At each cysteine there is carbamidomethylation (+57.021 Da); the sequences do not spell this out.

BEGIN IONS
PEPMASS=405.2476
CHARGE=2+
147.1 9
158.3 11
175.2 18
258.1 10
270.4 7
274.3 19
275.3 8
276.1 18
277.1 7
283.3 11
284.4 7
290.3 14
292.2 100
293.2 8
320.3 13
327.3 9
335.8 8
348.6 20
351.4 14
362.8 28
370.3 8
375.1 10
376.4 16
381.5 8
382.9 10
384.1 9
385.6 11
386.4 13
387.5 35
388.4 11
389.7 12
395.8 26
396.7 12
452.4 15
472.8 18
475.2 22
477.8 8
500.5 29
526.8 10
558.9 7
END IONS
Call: VPILPDR, probability 0.35 or PVIPEVR, probability 0.20 or anything else, probability 0.45
More than one peptide fits the precursor and some of the fragments.
Fragment assignments for the leading candidate: 175.2: y(1) +R, 290.3: y(2) +D, 387.5: y(3) +P, 500.5: y(4) +L, 158.3: y(1)-NH3, 370.3: y(3)-NH3, 292.2: b(3)-H2O, 388.4: y(3)+i

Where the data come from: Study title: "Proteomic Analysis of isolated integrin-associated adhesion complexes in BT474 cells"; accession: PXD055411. The origin of the sample is Homo sapiens. The sample: strain: BT474; material: isolated integrin-associated adhesion complexes. The data come from LTQ FT. Fragment tolerance: 0.5 m/z.